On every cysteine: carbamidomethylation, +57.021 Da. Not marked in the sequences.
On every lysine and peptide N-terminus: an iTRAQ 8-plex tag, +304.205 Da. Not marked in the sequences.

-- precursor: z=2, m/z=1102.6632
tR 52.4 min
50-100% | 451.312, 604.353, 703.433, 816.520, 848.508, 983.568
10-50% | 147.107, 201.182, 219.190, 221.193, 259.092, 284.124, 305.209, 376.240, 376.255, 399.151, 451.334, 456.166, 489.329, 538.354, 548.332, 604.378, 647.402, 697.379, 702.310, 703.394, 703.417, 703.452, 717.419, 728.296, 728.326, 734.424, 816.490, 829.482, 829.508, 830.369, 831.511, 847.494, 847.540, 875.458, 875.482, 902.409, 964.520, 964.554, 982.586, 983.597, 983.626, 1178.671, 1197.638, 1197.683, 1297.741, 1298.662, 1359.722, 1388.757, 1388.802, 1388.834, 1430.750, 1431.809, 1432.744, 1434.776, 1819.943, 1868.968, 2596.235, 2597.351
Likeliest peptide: AIDVIPLLTPAVMDK
Conf.: 99%
Modifications: only the fixed ones
Molecular formula: C87[13C]14H174N22[15N]2O27S
Calculated monoisotopic mass: 2203.3111 Da
Explained intensity: 30%
Bond coverage: 9 of 14
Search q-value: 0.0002
From protein: Probable voltage-gated potassium channel subunit beta (Ahy_B02g059790, A0A445AHB6)
Position in protein: 300-314
Organism: Arachis hypogaea
Order not shown by the fragments: P6-L7, L8-T9, P10-V12, M13-D14
Peak annotations:
cleaved tag 305.209
b1+ 376.255
y1+ 451.312
b2+ 489.329
y2-H2O+ 548.332
b3+ 604.353
y3+ 697.379
b4+ 703.433
b5+ 816.520
y6+ 964.554
y8+ 1178.671
y10+ 1388.802

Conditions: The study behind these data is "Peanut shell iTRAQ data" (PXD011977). organism=Arachis hypogaea. Recorded for this sample: run type: fraction series; material: shell; extract: high-pH reversed-phase peptide fraction; itraq channels: mixed treatment conditions. Cleaved with trypsin. Spectra from TripleTOF 5600.